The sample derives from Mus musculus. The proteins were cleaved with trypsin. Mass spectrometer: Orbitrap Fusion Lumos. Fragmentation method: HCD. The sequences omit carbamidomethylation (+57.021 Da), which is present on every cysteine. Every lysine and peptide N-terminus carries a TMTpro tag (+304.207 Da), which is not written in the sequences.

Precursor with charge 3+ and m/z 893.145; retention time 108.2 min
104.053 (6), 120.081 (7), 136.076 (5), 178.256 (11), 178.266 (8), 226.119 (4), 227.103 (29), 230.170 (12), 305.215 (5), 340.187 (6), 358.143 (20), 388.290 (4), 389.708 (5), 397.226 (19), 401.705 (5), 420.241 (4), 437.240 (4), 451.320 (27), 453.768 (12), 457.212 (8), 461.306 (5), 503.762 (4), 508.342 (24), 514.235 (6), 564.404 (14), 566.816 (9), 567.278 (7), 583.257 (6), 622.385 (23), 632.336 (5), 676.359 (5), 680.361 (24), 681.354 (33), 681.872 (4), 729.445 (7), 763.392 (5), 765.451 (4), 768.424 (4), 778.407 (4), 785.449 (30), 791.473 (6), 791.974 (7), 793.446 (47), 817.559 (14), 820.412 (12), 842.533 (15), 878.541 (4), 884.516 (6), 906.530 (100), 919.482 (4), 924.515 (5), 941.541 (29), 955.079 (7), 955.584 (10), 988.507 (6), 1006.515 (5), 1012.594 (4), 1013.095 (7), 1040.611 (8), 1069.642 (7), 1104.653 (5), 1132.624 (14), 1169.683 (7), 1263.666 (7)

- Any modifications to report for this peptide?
  Yes. The peptide carries the following: oxidation on M2.

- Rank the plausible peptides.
  DM(ox)IILPEMVGSMVGVYNGK
Match confidence: 0.99

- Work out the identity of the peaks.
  [(906.530, "b5"), (793.446, "b4"), (785.449, "y4"), (227.103, "internal PE"), (941.541, "y6"), (451.320, "y1"), (680.361, "b3"), (508.342, "y2"), (622.385, "y3"), (358.143, "internal PEM"), (842.533, "b5-CH4SO"), (1132.624, "b7"), (1040.611, "y7"), (457.212, "internal PEMV"), (729.445, "b4-CH4SO"), (567.278, "b2"), (1263.666, "b8"), (340.187, "internal LPE"), (514.235, "internal PEMVG"), (884.516, "y5"), (104.053, "Imm-M"), (305.215, "intact tag"), (136.076, "Imm-Y"), (924.515, "y6-NH3"), (768.424, "y4-NH3"), (420.241, "b1"), (765.451, "a4")]

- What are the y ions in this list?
  y1, y2, y3, y4, y5, y6 and y7.

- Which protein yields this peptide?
  Small ribosomal subunit protein uS19 (Rps15, P62843), residues 82 to 100.